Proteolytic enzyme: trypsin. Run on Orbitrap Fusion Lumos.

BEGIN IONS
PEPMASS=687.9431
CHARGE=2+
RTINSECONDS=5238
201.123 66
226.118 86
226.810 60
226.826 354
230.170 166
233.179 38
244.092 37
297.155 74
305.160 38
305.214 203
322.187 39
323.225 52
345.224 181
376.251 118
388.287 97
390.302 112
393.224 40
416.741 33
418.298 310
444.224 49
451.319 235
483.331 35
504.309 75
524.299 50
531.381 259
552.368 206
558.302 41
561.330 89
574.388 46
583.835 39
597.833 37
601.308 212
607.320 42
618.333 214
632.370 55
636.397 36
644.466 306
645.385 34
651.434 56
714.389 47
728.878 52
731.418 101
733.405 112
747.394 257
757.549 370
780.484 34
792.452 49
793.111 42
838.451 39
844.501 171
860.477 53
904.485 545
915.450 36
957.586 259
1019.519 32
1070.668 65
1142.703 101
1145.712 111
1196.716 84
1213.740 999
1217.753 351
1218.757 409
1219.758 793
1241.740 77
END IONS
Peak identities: 322.187 y2 | 393.224 y3 | 618.333 y5 | 731.418 y6 | 844.501 y7 | 957.586 y8 | 418.298 b1 | 531.381 b2 | 644.466 b3 | 757.549 b4 | 305.160 y2-NH3 | 601.308 y5-NH3 | 714.389 y6-NH3 | 390.302 a1 | 297.155 int. PQA | 444.224 int. PQAF | 305.214 whole tag
ID: [+304.2071]-LIILPQAFR (confidence 99%)
Intensity explained: 30%; Cleavages seen: 6 of 8; Precursor neutral mass: 1373.872 Da; Residues the ladder does not order: P5-Q6, F8-R9